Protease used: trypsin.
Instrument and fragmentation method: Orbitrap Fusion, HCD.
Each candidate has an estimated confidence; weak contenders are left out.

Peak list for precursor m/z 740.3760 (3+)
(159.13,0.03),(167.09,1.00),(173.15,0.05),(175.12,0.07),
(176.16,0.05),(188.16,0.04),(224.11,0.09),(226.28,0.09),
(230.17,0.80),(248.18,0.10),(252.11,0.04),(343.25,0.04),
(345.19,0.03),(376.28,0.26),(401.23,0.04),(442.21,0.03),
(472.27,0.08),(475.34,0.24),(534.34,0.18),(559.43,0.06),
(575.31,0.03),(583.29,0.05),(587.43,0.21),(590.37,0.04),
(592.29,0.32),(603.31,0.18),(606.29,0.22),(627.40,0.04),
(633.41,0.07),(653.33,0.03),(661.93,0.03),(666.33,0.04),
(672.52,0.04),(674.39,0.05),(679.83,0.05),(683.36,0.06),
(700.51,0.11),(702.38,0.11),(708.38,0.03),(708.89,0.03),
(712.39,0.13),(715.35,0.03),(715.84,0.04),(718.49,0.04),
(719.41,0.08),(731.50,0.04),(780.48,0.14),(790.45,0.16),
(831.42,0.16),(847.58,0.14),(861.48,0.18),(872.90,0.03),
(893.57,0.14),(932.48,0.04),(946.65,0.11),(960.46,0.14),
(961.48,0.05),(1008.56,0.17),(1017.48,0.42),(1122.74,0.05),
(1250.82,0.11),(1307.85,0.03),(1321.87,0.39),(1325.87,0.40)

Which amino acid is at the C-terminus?
K (lysine).

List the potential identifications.
#1 (tmt)-GNAMVEEGH(cam)FAAEDVK(tmt) (90%)

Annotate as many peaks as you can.
tag ion 230.17
b8 1017.48
y1 376.28
y2 475.34
b9^2+ 606.29
y6 861.48
b4 603.31
y7 1008.56
y5 790.45
b6 831.42
b7 960.46
b5 702.38
y4 719.41
b3 472.27
b10^2+ 679.83
y13^3+ 583.29
a5 674.39
y3 590.37
b2 401.23
b14^2+ 872.90
a4 575.31